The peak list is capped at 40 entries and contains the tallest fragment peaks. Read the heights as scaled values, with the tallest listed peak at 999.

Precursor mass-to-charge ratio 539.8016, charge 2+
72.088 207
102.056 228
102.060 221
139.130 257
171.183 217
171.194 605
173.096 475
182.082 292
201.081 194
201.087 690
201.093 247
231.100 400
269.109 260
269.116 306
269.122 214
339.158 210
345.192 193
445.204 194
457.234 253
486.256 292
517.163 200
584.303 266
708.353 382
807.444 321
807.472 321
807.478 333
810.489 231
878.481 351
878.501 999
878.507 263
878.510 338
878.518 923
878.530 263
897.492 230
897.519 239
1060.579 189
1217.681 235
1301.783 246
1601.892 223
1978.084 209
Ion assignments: 182.082 is y1 +Y, 269.116 is y2 +S, 807.472 is y7, 878.510 is y8 +A, 201.087 is b2 +AE, 810.489 is b8, 897.519 is b9 +S, 102.056 is imm(E)
Proposed peptide: AEAGVRLLSY - fairly confident, 90%
PTMs: none; Formula: C48H79N13O15; Bond coverage: 4 of 9; From protein: D-3-phosphoglycerate dehydrogenase (PHGDH, O43175); Stretches of unproven order: A1-E2, G4-L8

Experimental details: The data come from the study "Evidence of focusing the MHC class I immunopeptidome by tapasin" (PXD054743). In terms of species, the sample is from Homo sapiens. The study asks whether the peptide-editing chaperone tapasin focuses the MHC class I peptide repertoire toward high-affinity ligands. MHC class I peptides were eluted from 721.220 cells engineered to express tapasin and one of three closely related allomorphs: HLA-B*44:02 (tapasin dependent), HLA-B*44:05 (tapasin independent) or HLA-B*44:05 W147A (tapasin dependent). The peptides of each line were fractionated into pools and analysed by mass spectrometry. The peptides were not produced by a protease digestion step. Mass spectrometer used: TripleTOF 5600.